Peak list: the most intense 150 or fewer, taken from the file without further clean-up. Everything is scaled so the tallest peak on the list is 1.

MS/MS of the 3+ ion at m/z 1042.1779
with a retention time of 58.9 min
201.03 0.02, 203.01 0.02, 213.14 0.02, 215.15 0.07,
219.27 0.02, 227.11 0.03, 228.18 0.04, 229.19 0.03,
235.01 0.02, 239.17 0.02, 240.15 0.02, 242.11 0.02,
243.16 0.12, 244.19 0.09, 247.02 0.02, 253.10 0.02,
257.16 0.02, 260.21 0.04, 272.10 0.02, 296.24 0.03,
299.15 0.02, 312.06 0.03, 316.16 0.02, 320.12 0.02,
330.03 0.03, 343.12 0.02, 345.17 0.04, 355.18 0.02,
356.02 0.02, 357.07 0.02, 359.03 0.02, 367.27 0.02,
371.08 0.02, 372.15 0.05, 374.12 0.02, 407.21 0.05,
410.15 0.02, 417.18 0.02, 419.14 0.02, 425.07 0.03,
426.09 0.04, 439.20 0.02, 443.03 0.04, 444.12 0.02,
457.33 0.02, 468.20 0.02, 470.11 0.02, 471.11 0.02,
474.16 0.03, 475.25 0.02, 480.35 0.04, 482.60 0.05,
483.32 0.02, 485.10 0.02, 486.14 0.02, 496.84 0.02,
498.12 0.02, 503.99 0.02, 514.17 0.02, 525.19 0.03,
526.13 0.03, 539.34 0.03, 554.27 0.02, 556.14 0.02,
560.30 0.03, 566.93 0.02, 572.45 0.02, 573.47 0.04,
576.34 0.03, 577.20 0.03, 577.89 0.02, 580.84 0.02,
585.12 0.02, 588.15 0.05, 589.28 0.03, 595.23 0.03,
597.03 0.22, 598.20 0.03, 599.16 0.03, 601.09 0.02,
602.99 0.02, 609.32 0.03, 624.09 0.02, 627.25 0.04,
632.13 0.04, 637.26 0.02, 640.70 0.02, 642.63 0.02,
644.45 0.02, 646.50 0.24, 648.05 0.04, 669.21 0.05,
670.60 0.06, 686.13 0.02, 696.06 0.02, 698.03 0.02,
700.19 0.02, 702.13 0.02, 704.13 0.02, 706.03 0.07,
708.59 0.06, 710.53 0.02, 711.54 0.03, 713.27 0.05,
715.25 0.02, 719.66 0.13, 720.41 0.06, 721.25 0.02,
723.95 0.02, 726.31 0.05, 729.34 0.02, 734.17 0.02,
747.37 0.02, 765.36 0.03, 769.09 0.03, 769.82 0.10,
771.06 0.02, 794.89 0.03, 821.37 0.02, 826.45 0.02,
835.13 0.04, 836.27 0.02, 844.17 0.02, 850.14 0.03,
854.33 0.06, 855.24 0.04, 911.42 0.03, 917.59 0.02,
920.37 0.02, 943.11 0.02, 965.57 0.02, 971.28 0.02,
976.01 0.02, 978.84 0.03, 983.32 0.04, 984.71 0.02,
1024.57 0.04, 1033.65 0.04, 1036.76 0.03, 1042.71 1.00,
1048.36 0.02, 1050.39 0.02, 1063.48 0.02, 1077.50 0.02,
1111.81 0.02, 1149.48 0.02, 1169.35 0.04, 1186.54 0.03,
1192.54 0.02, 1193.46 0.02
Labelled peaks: y2 (260.21) | y3 (407.21) | y5 (669.21) | y7 (854.33) | y8 (983.32) | y15++ (917.59) | y17++ (1024.57) | b2 (257.16) | b3 (372.15) | b4 (485.10) | b4++ (243.16) | b6 (713.27) | b9 (1077.50) | b10 (1192.54) | b10++ (597.03) | b11++ (646.50) | b12++ (719.66) | b13++ (769.82) | y8-H2O (965.57) | y7 isotope (855.24) | b10 isotope (1193.46)
Proposed peptides:
1. KQDIIDHNIDVFVMGDDWEGKFDFLK, very high, 99%
Mods: none
Explained intensity: 23%
Order not shown by the fragments: K1-Q2, I5-D6, H7-I9, M14-W18, G20-K21, F22-D23, L25-K26

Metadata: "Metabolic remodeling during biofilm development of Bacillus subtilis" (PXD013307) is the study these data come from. The sample was sourced from Bacillus subtilis subsp. subtilis NCIB 3610 = ATCC 6051 = DSM 10. Sample conditions: strain: NCIB 3610; material: pellicle biofilm cells; time: 28 h. Digestion: trypsin. Spectra were acquired by HCD fragmentation. Low-resolution MS/MS; allow 0.5 m/z on fragment masses.